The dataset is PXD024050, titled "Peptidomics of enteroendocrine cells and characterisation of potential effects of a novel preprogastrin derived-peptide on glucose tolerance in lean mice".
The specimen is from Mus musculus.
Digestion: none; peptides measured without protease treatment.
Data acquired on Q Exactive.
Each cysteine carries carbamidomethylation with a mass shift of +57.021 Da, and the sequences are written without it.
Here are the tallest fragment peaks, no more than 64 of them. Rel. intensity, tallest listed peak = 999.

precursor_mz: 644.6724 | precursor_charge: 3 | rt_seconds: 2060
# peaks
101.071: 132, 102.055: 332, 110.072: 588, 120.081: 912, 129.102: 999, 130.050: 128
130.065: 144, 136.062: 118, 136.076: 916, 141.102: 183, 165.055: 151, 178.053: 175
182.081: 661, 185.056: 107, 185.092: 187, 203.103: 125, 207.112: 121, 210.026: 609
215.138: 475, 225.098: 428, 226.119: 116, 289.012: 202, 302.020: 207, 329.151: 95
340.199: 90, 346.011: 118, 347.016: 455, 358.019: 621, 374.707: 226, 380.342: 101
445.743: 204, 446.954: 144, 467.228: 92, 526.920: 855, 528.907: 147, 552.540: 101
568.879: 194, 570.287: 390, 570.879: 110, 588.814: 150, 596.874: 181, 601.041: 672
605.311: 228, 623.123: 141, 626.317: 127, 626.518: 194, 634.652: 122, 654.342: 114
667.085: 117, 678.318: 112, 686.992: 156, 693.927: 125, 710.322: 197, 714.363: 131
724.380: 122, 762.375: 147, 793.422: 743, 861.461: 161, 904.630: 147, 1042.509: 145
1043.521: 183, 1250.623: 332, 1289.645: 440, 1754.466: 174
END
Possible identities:
* SHNKVLNPPGGKSSLSFY (0.45)
* SHNKVLNPPGGKSSISFY (0.45)
Peak annotations for the leading candidate: immonium H = 110.07; immonium F = 120.08; immonium Y = 136.08; y1 = 182.08; b2 = 225.10; y2 = 329.15; b6++ = 340.20; b8++ = 445.74; b4 = 467.23; y11++ = 570.29; y14-H2O++ = 724.38; b7 = 793.42; y10 = 1042.51; y10 isotope = 1043.52